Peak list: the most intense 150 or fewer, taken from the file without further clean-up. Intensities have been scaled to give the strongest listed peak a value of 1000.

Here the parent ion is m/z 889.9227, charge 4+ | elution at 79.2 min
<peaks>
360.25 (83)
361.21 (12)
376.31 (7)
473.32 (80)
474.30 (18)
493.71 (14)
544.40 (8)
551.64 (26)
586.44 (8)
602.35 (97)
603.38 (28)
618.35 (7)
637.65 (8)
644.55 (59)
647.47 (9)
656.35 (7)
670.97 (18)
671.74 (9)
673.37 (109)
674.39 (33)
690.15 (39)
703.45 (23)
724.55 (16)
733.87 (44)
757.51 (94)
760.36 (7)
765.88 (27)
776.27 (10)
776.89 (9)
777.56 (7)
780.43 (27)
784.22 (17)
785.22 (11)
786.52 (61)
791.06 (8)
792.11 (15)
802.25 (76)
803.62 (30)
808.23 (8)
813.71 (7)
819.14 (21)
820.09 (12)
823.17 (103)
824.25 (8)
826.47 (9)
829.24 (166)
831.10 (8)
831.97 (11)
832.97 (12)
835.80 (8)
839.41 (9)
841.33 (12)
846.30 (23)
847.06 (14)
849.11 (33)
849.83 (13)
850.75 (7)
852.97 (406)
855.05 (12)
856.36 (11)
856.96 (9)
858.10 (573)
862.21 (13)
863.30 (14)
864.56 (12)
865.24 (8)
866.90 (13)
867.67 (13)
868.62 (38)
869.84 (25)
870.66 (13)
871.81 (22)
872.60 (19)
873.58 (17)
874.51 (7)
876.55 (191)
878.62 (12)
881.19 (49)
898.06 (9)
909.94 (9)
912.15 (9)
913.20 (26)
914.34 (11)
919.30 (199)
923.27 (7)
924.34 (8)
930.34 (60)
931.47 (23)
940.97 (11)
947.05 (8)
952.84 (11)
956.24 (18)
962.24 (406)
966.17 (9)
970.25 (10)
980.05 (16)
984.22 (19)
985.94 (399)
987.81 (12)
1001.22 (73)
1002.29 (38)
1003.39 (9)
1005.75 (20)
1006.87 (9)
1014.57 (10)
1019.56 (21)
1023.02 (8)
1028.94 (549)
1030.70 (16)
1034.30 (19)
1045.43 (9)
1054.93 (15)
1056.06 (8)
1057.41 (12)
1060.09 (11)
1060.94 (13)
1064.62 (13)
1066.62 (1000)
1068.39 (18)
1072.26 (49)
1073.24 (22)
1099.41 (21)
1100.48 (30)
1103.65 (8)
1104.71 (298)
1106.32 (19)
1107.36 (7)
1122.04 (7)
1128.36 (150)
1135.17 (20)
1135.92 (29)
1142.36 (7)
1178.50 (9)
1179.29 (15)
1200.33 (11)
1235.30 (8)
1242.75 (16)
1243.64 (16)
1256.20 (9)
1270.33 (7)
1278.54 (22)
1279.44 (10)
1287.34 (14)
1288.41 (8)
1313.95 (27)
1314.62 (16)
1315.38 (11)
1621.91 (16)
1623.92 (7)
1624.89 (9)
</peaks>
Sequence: [TMT6plex]-RK[TMT6plex]QDDADQDMMMAGM[Oxidation]ASQAAQEAEINAR
Conf.: less likely, 25%
Other candidates: [TMT6plex]-RK[TMT6plex]QDDADQDMM[Oxidation]MAGMASQAAQEAEINAR, less likely, 25%; [TMT6plex]-RK[TMT6plex]QDDADQDMMM[Oxidation]AGMASQAAQEAEINAR, less likely, 25%; [TMT6plex]-RK[TMT6plex]QDDADQDM[Oxidation]MMAGMASQAAQEAEINAR, less likely, 20%
The site of the modification is ambiguous.
Species: Homo sapiens
Matched peaks (best match): 1066.62 (b25^3), 1028.94 (b24^3), 852.97 (b19^3), 962.24 (b22^3 or b12^2), 985.94 (b23^3), 1104.71 (b26^3), 919.30 (b21^3), 876.55 (b20^3), 829.24 (b18^3), 1128.36 (b27^3), 673.37 (y6), 823.17 (b18-H2O^3), 602.35 (y5), 757.51 (b16^3), 360.25 (y3), 473.32 (y4), 802.25 (y7), 930.34 (y8), 674.39 (y6 M+1), 603.38 (y5 M+1), 1313.95 (b20^2), 765.88 (b9^2), 931.47 (y8 M+1), 1278.54 (b19^2), 474.30 (y4 M+1), 361.21 (y3 M+1)

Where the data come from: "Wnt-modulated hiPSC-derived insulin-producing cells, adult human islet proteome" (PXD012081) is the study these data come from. The sample analysed here came from Homo sapiens. Sample details: run type: fraction series; material: hiPSC-derived pancreatic endocrine cells and adult pancreatic islets (mixed in TMT pool); extract: basic pH reversed-phase peptide fraction. Proteins were cut into peptides with trypsin. Acquired on Orbitrap Fusion with CID. Fragment m/z values are accurate only to about 0.5.